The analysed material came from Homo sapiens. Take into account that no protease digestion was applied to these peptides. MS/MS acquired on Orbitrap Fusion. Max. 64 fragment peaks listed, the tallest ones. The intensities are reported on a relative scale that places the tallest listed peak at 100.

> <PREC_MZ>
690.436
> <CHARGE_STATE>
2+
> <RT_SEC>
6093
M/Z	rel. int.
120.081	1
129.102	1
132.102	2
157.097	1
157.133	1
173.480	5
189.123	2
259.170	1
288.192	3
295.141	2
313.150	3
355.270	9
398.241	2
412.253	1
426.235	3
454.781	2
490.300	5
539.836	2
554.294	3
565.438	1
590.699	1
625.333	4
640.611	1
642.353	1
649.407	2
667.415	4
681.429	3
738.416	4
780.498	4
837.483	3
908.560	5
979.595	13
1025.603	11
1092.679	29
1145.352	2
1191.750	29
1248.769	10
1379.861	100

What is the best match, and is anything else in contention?
KLLPGSAIQALVGL (confidence 99%)

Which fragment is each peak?
129.102 [int. VG-CO], 132.102 [y1], 157.097 [int. VG], 189.123 [y2], 288.192 [y3], 313.150 [int. PGSA], 355.270 [b3], 412.253 [int. QALV], 426.235 [int. PGSAI], 454.781 [b9^2], 490.300 [b10^2], 554.294 [int. PGSAIQ], 649.407 [b7-H2O], 667.415 [b7], 681.429 [parent-H2O^2], 780.498 [b8], 908.560 [b9], 979.595 [b10], 1025.603 [y11], 1092.679 [b11], 1191.750 [b12], 1248.769 [b13], 1379.861 [parent]

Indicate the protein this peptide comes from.
Keratinocyte-associated transmembrane protein 2 (KCT2, Q8NC54), residues 16 to 29.